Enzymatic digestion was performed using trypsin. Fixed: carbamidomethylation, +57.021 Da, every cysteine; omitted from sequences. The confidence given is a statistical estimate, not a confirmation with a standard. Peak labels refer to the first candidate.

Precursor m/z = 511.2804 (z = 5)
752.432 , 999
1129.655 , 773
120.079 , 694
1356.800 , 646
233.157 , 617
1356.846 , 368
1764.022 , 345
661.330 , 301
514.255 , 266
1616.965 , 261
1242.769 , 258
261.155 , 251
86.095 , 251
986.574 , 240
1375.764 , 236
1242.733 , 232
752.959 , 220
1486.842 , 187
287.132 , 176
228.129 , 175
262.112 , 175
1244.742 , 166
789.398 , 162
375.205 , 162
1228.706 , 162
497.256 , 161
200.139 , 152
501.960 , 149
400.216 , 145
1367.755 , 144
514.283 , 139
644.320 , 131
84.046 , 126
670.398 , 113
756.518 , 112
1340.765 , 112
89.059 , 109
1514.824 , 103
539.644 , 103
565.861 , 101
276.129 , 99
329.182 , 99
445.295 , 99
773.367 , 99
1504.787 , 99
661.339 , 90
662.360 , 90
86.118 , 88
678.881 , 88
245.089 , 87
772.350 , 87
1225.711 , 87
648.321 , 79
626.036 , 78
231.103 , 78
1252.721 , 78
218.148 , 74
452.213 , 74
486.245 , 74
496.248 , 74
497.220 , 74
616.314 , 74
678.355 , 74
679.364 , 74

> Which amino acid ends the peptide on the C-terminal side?
Lysine, K.

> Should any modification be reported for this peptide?
No modification to report.

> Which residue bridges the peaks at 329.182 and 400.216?
Subtraction gives 71.034, which matches the residue mass of alanine (A) (71.037).

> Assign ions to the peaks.
y2 +AK (218.148) | y4 +AR (445.295) | y10 (1129.655) | y11 +L (1242.733) | y12 +N (1356.800) | y13++ +F (752.432) | y13+++ (501.960) | y14 +L (1616.965) | y14+++ (539.644) | y15 +F (1764.022) | b3 +INT (329.182) | b4 +A (400.216) | b5 +N (514.255) | b6 +F (661.330) | b7 +Q (789.398) | y11-NH3 (1225.711) | y12-NH3++ (670.398) | y13-NH3 (1486.842) | b5-H2O (496.248) | b7-NH3 (772.350) | a2 (200.139) | internal NTA (287.132) | internal LFN (375.205) | immonium L/I (86.095) | immonium F (120.079)

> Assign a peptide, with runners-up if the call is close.
INTANFQFLFNLGLRMNLARAK
Confidence: 99%

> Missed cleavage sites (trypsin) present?
Count: 2. Location: after R15 and R20.

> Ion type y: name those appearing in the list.
y2, y4, y10, y11, y12, y13, y14 and y15.

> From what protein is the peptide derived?
Adhesin-binding fucosylated histo-blood group antigen (babB, Q7WV76, Helicobacter pylori), residues 674 to 695; the same sequence is also encoded elsewhere (other genes: 1).

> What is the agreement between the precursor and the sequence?
The theoretical value, m/z 511.2842, yields a relative error of -7.4 ppm.